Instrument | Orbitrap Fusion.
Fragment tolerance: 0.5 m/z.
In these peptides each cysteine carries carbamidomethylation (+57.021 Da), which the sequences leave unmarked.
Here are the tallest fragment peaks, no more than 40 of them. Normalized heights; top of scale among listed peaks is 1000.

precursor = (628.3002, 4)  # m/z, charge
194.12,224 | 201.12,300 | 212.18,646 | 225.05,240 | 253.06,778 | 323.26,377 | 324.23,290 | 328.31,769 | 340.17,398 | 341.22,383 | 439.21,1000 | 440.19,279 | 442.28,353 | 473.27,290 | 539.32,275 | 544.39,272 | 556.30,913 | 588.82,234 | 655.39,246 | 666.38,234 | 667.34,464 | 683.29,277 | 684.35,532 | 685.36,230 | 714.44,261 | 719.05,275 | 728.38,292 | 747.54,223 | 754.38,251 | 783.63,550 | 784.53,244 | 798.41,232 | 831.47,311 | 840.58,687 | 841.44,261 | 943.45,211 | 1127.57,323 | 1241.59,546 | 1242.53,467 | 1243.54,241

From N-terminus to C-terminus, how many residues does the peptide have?
A total of 21 residues.

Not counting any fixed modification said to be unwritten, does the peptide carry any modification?
Yes. Modification entry: a heavy SILAC label on R10 and a heavy SILAC label on K21.

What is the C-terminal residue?
K, that is, lysine.

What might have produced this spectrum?
VSHDPFAQQR(+10)PYENFQNTEGK(+8) 99%

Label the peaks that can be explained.
mz,ion
194.12,y2-H2O
212.18,y2
341.22,y3
439.21,b4
440.19,b4 iso1
442.28,y4
473.27,y8++
539.32,y5-NH3
556.30,y5
588.82,b10++
655.39,a6
666.38,y6-H2O
667.34,y6-NH3 or y11++
683.29,b6
684.35,y6
685.36,y6 iso1
719.05,b12++
754.38,b7
783.63,b13++
831.47,y7
840.58,b14++

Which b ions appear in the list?
b4, b6, b7, b10, b12, b13 and b14.

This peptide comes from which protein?
Receptor-interacting serine/threonine-protein kinase 1 (RIPK1, Q13546), residues 415 to 435.

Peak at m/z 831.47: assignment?
The identity of the m/z 831.47 peak is y7: the last 7 residues (FQNTEGK), charge 1+.